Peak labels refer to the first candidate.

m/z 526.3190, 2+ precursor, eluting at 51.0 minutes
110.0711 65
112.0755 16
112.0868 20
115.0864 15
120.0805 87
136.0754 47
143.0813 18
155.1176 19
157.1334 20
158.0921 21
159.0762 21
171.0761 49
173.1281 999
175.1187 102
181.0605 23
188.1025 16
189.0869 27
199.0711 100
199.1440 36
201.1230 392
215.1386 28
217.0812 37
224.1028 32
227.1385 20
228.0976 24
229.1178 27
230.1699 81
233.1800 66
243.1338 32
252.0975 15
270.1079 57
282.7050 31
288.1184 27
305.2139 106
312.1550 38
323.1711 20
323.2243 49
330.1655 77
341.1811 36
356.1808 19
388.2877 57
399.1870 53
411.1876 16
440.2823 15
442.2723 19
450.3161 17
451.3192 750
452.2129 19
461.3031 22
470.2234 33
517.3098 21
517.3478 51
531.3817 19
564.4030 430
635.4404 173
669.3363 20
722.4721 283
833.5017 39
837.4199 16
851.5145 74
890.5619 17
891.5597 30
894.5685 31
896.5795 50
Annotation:
m/z 451.3192: y1
m/z 564.4030: y2
m/z 635.4404: y3
m/z 722.4721: y4
m/z 851.5145: y5
m/z 201.1230: b2
m/z 330.1655: b3
m/z 833.5017: y5-18
m/z 312.1550: b3-18
m/z 399.1870: b4-18
m/z 470.2234: b5-18
m/z 173.1281: a2
m/z 517.3098: precursor-18^2+
m/z 159.0762: int. SA
m/z 189.0869: int. ES-28
m/z 199.0711: int. ES-18
m/z 215.1386: int. LE-28
m/z 217.0812: int. ES
m/z 243.1338: int. LE
m/z 270.1079: int. ESA-18
m/z 288.1184: int. ESA
m/z 305.2139: tag ion
Assignment: SLESALK[TMTpro] (confidence 98%)
Modifications: a TMTpro tag on K7
Cleavages seen: 5 of 6
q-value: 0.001
From protein: Actin-related protein 2/3 complex subunit 1B (ARPC1B, O15143)
Neutral mass: 1050.623 Da

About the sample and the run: Taxonomy: Homo sapiens. Protein cleavage by trypsin. Fragmentation: HCD; instrument: Orbitrap Exploris 480.